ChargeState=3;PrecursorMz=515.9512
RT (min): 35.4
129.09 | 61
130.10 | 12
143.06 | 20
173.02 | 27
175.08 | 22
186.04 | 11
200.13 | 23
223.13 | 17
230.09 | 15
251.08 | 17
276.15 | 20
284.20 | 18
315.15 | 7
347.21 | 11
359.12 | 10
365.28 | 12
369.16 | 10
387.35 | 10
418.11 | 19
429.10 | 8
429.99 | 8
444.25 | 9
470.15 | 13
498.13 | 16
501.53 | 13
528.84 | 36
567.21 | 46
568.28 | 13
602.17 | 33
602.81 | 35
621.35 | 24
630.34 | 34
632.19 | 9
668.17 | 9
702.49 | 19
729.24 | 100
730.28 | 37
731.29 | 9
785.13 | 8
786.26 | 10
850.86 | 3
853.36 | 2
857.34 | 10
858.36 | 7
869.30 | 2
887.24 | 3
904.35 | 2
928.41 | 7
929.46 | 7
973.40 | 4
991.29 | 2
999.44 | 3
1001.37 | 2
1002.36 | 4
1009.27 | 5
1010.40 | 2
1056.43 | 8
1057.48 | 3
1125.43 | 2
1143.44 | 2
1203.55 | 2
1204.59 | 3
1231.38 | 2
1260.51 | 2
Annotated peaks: 729.24 [y7]; 730.28 [y7 M+1]; 528.84 [y11(2+)]; 602.81 [y12(2+)]; 175.08 [y1]; 143.06 [b2]; 702.49 [y14(2+)]; 418.11 [y4]; 230.09 [b3]; 365.28 [y7(2+)]; 857.34 [y8]; 632.19 [y6]; 429.10 [y8(2+)]; 1056.43 [y11]; 315.15 [a4]; 928.41 [y9]; 858.36 [y8 M+1]; 1057.48 [y11 M+1]; 999.44 [y10]; 1203.55 [y12]
Best hit: AASIFGAAKPVDTAAR
Reliability: 0.99
Mass error: +0.4 ppm
Intensity explained: 41%
Bond coverage: 11 of 15
Order taken from the database: V11-D12, T13-A15

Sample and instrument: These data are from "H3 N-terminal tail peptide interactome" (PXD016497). Taxon: Xenopus laevis. The sample: material: egg extract; extract: biotinylated H3.3 N-terminal tail peptide pull-down, streptavidin beads. The proteins had been digested by trypsin. Instrument and fragmentation method: Orbitrap Fusion, HCD. Fragment masses are of low resolution, good to about 0.5 m/z.